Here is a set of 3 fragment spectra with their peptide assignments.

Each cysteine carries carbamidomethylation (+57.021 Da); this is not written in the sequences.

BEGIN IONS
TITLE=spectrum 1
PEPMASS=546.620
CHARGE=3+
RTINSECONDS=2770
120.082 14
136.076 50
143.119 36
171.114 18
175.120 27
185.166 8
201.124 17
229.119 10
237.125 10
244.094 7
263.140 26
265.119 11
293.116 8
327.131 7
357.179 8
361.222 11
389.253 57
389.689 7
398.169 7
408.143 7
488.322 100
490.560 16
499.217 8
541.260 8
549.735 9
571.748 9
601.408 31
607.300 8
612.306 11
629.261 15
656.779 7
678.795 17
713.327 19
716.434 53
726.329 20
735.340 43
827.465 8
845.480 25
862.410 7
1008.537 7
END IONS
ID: IDQTATYEDIVTLR
Certainty: confident, 99%
Bond coverage: 9 of 13 | Taxon: Homo sapiens | Order not shown by the fragments: I1-D2, T4-T6, T12-L13
Identified fragments:
m/z 136.08: imm(Y)
m/z 175.12: y1
m/z 201.12: a2
m/z 229.12: b2
m/z 237.13: internal TY-CO
m/z 244.09: internal DQ
m/z 265.12: internal TY
m/z 293.12: internal YE
m/z 357.18: b3
m/z 389.25: y3
m/z 408.14: internal YED
m/z 488.32: y4
m/z 601.41: y5
m/z 612.31: b6-H2O
m/z 716.43: y6
m/z 827.47: y7-H2O
m/z 845.48: y7
m/z 1008.54: y8

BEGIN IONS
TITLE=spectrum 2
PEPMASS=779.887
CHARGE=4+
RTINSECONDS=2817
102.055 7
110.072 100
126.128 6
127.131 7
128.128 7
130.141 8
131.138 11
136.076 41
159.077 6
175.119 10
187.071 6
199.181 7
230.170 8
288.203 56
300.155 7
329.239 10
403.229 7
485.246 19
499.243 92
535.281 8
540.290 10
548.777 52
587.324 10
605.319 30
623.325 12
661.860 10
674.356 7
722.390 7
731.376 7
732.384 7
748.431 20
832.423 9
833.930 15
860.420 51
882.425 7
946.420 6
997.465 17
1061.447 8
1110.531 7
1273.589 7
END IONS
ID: TKVEESGEHVILGTGELYLDCVM[Oxidation]HDLR
Certainty: probable, 90%
Bond coverage: 11 of 26 | Taxon: Homo sapiens | Order not shown by the fragments: T1-H9, G13-E16, L17-L19, C21-M23
Identified fragments:
m/z 102.06: imm(E)
m/z 110.07: imm(H)
m/z 136.08: imm(Y)
m/z 159.08: internal GT
m/z 175.12: y1
m/z 187.07: internal GE
m/z 288.20: y2
m/z 300.16: internal GEL
m/z 403.23: y3
m/z 540.29: y4
m/z 548.78: b10++
m/z 605.32: b11++
m/z 623.33: y5-CH4SO
m/z 661.86: b12++
m/z 732.38: b14-NH3++
m/z 833.93: b16++
m/z 882.43: y7-CH4SO
m/z 946.42: y7
m/z 997.47: b9
m/z 1061.45: y8
m/z 1110.53: y9-CH4SO

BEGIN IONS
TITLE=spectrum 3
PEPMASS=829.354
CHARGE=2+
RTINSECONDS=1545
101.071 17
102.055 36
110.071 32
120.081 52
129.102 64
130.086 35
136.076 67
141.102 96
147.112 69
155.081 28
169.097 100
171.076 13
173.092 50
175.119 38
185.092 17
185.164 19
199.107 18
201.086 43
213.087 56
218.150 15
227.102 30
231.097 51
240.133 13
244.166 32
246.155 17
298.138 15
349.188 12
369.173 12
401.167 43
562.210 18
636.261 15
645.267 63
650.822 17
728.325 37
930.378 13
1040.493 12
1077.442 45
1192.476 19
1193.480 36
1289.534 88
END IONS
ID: AEPAPDFSDYSEMAK
Certainty: confident, 99%
Bond coverage: 10 of 14 | Taxon: Homo sapiens | Order not shown by the fragments: A1-E2, S8-D9, Y10-E12
Identified fragments:
m/z 102.06: imm(E)
m/z 120.08: imm(F)
m/z 129.10: y1-H2O
m/z 130.09: y1-NH3
m/z 136.08: imm(Y)
m/z 141.10: internal PA-CO
m/z 147.11: y1
m/z 169.10: internal PA
m/z 173.09: a2
m/z 185.09: internal PD-CO
m/z 199.11: internal EP-CO
m/z 201.09: b2
m/z 213.09: internal PD
m/z 218.15: y2
m/z 227.10: internal EP
m/z 298.14: b3
m/z 349.19: y3
m/z 369.17: b4
m/z 562.21: internal PDFSD
m/z 636.26: y11-H2O++
m/z 645.27: y11++
m/z 728.33: b7
m/z 930.38: b9
m/z 1077.44: y9
m/z 1192.48: y10
m/z 1289.53: y11

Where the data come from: The sample material stems from Homo sapiens. Fragmentation was carried out by HCD.